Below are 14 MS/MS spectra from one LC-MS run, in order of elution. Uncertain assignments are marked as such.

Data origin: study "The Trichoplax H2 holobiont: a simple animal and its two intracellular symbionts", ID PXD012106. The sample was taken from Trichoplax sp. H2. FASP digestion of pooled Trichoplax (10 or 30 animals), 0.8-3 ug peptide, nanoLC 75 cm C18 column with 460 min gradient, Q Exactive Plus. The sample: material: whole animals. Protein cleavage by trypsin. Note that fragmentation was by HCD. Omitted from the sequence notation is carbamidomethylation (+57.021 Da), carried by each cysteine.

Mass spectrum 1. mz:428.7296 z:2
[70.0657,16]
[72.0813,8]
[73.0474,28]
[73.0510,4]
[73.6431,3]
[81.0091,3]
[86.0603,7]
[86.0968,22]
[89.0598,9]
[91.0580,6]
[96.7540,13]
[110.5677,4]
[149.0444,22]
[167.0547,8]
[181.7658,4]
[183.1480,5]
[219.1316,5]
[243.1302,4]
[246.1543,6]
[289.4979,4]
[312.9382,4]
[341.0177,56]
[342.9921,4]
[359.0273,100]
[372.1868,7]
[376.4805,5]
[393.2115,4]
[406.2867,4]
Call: none found

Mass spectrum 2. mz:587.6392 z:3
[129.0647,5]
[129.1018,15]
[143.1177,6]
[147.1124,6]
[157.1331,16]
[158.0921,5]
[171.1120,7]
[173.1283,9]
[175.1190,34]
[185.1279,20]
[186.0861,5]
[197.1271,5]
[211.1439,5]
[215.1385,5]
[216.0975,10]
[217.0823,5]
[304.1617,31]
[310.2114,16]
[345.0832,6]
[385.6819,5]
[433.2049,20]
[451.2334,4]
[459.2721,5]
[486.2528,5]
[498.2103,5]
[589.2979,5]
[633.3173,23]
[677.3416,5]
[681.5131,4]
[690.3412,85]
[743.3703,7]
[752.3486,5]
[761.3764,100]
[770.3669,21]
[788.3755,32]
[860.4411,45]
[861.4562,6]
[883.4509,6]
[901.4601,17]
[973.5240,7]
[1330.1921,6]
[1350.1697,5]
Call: no confident match

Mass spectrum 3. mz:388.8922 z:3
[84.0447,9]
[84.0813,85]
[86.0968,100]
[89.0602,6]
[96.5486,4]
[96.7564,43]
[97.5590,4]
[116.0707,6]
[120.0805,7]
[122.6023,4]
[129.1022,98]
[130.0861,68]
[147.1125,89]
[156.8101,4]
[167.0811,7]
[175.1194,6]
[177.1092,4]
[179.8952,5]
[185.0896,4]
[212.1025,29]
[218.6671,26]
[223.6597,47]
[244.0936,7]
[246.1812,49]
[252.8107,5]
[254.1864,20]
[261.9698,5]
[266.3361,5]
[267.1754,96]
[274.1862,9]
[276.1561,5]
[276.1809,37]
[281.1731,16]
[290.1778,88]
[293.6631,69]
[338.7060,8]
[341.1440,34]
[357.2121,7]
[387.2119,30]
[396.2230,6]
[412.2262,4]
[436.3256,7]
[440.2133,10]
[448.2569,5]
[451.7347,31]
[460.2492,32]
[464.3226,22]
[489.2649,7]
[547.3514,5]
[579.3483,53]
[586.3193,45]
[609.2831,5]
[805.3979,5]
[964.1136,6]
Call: none found

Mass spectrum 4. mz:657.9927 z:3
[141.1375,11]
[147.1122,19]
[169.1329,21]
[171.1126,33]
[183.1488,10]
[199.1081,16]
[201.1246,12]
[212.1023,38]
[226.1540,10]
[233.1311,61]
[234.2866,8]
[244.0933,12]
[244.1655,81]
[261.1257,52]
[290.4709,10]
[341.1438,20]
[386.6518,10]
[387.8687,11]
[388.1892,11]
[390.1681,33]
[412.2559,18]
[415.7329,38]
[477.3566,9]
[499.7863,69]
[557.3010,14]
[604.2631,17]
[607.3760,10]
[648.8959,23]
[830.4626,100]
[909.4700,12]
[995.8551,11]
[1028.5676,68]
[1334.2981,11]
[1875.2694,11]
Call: M[Oxidation]IEVDPNEPTPEESKLK
Assignment confidence: 85%
Interpreted peaks:
  147.1122 y1
  171.1126 int. PT-CO
  199.1081 int. PT
  212.1023 int. PN
  233.1311 a2
  244.0933 int. NE
  261.1257 b2
  341.1438 int. PNE
  390.1681 b3
  415.7329 y7++
  604.2631 b5
  830.4626 y7
  1028.5676 y9

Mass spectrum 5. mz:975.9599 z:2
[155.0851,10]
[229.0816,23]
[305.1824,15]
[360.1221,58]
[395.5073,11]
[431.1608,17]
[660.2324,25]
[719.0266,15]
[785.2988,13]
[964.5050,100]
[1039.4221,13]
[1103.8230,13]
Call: [Acetyl]-GEMANDVEVPTFKGEGTK
Assignment confidence: 90%
Interpreted peaks:
  229.0816 b2
  305.1824 y3
  360.1221 b3
  431.1608 b4
  660.2324 b6
  964.5050 y9

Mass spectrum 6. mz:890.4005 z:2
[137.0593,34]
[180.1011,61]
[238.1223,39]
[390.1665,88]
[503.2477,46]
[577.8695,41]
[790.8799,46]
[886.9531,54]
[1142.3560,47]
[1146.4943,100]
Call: LM[Oxidation]EIMPGDEAPEFER
Assignment confidence: 60%
Interpreted peaks:
  390.1665 b3
  503.2477 b4
  1146.4943 y10

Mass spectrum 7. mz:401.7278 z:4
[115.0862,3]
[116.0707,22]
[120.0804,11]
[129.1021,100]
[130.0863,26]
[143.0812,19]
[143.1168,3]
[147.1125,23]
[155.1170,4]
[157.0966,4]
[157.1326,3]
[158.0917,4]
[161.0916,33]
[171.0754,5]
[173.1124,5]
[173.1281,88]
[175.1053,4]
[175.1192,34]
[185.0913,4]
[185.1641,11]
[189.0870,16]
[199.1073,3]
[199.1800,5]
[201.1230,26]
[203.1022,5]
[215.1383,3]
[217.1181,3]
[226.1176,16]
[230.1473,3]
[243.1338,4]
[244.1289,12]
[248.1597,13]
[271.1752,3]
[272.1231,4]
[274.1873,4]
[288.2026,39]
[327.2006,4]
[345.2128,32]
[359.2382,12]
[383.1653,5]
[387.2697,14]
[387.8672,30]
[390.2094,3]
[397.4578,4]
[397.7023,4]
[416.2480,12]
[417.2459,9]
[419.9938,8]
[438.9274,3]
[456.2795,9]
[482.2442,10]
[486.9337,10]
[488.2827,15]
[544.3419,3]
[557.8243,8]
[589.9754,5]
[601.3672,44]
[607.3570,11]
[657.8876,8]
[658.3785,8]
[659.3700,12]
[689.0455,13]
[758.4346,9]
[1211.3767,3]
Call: TSTTVDKLVDKAPTK
Assignment confidence: 99%
Interpreted peaks:
  116.0707 y2-NH3++
  129.1021 y1-H2O
  130.0863 y1-NH3
  147.1125 y1
  161.0916 a2
  171.0754 b2-H2O
  173.1124 y3++
  189.0870 b2
  230.1473 y2-H2O
  248.1597 y2
  272.1231 b3-H2O
  327.2006 y3-H2O
  345.2128 y3
  416.2480 y4
  438.9274 y12+++
  456.2795 int. VDKL
  544.3419 y5
  557.8243 y10++
  607.3570 y11++
  657.8876 y12++
  659.3700 y6
  758.4346 y7

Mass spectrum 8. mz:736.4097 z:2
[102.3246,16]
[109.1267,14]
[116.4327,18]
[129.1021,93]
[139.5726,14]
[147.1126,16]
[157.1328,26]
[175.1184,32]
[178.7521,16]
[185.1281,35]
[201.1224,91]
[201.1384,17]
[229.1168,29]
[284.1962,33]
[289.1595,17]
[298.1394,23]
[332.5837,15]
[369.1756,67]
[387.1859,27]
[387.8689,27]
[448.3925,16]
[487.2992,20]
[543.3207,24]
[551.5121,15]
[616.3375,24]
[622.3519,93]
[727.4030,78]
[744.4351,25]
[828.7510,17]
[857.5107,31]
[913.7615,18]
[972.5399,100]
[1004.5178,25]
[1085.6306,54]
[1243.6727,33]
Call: EVSAIDLKEVVNR
Assignment confidence: 99%
Interpreted peaks:
  157.1328 int. AI-CO
  175.1184 y1
  185.1281 int. AI
  201.1224 a2
  229.1168 b2
  289.1595 y2
  298.1394 b3-H2O
  369.1756 b4-H2O
  387.1859 b4
  487.2992 y4
  543.3207 y9++
  616.3375 y5
  622.3519 y11++
  727.4030 precursor-H2O++
  744.4351 y6
  857.5107 y7
  972.5399 y8
  1085.6306 y9

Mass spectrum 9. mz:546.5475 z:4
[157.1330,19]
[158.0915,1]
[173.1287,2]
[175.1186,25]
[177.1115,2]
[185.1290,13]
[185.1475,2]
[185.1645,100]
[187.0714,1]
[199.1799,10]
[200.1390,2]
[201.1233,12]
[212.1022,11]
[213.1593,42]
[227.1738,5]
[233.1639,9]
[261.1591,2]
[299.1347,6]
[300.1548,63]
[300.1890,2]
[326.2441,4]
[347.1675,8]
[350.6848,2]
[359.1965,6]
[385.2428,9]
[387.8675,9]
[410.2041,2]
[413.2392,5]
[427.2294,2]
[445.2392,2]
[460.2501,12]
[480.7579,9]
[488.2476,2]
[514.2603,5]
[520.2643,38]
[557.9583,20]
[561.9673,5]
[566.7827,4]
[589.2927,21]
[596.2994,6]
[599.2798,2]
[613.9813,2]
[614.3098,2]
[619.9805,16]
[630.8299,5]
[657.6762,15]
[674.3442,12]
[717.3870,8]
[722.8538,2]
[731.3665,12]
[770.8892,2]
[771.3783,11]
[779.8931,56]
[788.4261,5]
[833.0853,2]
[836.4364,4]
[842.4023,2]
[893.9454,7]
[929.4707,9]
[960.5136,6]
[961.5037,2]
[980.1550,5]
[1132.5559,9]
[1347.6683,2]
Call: VIIADLPNSKGDATAKEIGDR
Assignment confidence: 99%
Interpreted peaks:
  157.1330 int. IA-CO
  158.0915 y1-NH3
  175.1186 y1
  185.1290 int. IA
  185.1645 a2
  187.0714 int. AD
  199.1799 int. II-CO
  200.1390 int. AK
  212.1022 int. PN
  213.1593 b2
  227.1738 int. II
  299.1347 int. PNS
  300.1548 int. IAD
  326.2441 b3
  347.1675 y3
  350.6848 y6-NH3++
  359.1965 y6++
  413.2392 int. IIAD
  427.2294 int. PNSK
  445.2392 y8++
  460.2501 y4
  480.7579 y9++
  520.2643 y15+++
  557.9583 y16+++
  566.7827 y11++
  589.2927 y5
  596.2994 y17+++
  599.2798 int. PNSKGD
  619.9805 y18+++
  630.8299 y12++
  657.6762 y19+++
  674.3442 y13++
  717.3870 y6
  722.8538 y14-NH3++
  731.3665 y14++
  770.8892 y15-H2O++
  771.3783 y15-NH3++
  779.8931 y15++
  788.4261 y7
  836.4364 y16++
  893.9454 y17++
  929.4707 y18++
  960.5136 y9
  1132.5559 y11

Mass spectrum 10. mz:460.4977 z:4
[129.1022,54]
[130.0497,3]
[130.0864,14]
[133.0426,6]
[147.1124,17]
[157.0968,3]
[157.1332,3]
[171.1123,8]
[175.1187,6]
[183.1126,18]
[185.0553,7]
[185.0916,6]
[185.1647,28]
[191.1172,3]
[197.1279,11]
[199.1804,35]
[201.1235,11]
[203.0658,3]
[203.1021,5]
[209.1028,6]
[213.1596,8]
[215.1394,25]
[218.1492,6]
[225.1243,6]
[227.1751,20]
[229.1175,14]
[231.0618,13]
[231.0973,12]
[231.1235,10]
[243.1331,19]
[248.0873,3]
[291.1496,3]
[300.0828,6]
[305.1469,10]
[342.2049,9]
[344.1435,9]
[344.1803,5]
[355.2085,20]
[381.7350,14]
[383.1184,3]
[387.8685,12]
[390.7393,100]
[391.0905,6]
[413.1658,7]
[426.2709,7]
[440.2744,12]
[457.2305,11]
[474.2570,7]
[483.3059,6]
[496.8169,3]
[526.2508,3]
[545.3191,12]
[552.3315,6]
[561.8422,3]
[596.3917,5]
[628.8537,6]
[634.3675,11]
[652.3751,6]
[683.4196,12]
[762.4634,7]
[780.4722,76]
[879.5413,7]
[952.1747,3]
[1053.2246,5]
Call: ILDDCTEIVPSLKHAK
Assignment confidence: 99%
Interpreted peaks:
  129.1022 y1-H2O
  130.0864 y1-NH3
  133.0426 immonium C(cam)
  147.1124 y1
  157.0968 int. PS-CO
  185.0916 int. PS
  185.1647 int. IV-CO
  197.1279 int. VP
  199.1804 a2
  201.1235 y2-NH3
  203.0658 int. DD-CO
  203.1021 int. TE-CO
  209.1028 int. HA
  213.1596 int. IV
  215.1394 int. EI-CO
  218.1492 y2
  225.1243 int. EI-H2O
  227.1751 b2
  229.1175 int. LD
  231.0618 int. DD
  231.0973 int. TE
  243.1331 int. EI
  342.2049 b3
  344.1435 int. LDD
  344.1803 int. TEI
  355.2085 y3
  381.7350 y7-H2O++
  390.7393 y7++
  391.0905 int. DDC
  426.2709 int. PSLK
  440.2744 y8++
  457.2305 b4
  483.3059 y4
  496.8169 y9++
  552.3315 y10-H2O++
  596.3917 y5
  634.3675 int. PSLKHA
  683.4196 y6
  762.4634 y7-H2O
  780.4722 y7
  879.5413 y8

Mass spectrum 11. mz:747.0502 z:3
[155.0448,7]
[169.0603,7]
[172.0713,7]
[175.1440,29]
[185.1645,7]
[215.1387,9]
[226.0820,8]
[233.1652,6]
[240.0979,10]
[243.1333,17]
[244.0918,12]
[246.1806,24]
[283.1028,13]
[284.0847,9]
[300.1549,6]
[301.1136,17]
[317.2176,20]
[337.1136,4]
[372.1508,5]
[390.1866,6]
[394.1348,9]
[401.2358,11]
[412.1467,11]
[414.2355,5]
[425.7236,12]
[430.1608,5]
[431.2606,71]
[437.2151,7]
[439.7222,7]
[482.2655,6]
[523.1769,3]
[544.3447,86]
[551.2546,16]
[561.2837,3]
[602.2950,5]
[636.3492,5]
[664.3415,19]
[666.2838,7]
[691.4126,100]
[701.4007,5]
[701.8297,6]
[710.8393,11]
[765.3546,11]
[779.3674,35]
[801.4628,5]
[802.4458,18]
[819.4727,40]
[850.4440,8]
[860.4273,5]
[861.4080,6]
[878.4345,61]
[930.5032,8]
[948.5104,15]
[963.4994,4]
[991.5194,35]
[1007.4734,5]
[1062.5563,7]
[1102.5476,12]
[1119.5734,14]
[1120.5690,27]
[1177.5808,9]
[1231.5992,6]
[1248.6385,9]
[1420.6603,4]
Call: VGSHTPNINGNRGSALDFLNR
Assignment confidence: 20%
Alternatives: SIMSVMSVVWQVASHVHDVK (confidence 10%)
The evidence is split between these peptides.
Interpreted peaks for the leading candidate:
  561.2837 b6-H2O
  664.3415 y5

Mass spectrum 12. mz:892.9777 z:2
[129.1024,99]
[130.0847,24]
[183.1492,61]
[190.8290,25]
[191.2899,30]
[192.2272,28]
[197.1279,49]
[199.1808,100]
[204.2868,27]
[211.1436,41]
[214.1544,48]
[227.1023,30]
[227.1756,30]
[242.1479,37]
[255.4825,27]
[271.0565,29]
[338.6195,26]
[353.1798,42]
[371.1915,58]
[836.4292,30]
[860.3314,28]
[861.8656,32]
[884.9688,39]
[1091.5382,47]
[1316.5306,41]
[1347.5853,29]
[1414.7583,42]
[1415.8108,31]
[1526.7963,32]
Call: QIEPIIIDACDTLVGK
Assignment confidence: 60%
Interpreted peaks:
  129.1024 y1-H2O
  130.0847 y1-NH3
  214.1544 a2
  242.1479 b2
  353.1798 b3-H2O
  371.1915 b3
  1091.5382 y10
  1414.7583 y13
  1526.7963 y14-NH3

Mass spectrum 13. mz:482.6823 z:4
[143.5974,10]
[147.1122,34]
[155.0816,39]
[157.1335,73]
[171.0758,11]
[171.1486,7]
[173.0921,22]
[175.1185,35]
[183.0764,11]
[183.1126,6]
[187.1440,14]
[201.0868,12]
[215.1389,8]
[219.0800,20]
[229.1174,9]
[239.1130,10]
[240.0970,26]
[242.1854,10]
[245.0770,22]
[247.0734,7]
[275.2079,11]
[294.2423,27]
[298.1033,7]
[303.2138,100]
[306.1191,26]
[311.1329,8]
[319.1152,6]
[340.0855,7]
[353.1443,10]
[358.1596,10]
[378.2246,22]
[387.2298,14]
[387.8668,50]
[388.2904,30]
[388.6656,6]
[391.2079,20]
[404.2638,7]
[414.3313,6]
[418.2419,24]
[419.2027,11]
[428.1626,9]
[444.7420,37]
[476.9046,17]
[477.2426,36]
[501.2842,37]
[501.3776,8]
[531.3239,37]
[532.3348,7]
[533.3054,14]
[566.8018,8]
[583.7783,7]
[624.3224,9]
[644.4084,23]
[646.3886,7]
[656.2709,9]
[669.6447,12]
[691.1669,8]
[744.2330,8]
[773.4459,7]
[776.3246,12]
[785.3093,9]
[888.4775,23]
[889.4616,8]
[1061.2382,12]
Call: no reliable match

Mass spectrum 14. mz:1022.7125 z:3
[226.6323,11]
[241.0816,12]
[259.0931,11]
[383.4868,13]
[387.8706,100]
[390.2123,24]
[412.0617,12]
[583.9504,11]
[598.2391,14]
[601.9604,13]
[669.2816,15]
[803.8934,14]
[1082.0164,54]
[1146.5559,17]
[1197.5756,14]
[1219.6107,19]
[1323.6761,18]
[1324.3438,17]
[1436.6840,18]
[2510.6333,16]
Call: no reliable match